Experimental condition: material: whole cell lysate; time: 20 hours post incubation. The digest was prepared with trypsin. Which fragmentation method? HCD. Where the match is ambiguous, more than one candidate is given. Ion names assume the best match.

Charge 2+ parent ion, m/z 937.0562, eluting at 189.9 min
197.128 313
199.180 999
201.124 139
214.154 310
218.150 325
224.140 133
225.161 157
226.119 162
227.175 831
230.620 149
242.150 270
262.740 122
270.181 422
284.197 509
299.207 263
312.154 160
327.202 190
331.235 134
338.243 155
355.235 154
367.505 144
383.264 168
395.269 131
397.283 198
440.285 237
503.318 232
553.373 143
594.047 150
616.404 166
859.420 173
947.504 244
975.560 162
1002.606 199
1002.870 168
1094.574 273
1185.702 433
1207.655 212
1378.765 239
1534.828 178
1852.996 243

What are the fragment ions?
| m/z | ion |
|---|---|
| 218.150 | y2 |
| 331.235 | y3 |
| 503.318 | y5 |
| 616.404 | y6 |
| 947.504 | y9 |
| 1094.574 | y10 |
| 1207.655 | y11 |
| 227.175 | b2 |
| 397.283 | b4 |
| 553.373 | b6 |
| 201.124 | y2-17 |
| 199.180 | a2 |
| 270.181 | internal IGV |
| 284.197 | internal IIG |
| 327.202 | internal IGVG |
| 383.264 | internal IIGV |

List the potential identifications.
LIIGVGLLFTDDITAIAK - 98%

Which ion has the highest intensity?
The ion at m/z 199.180 is a2, corresponding to the first 2 residues (LI), charge 1+, minus CO.

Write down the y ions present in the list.
y2, y3, y5, y6, y9, y10 and y11.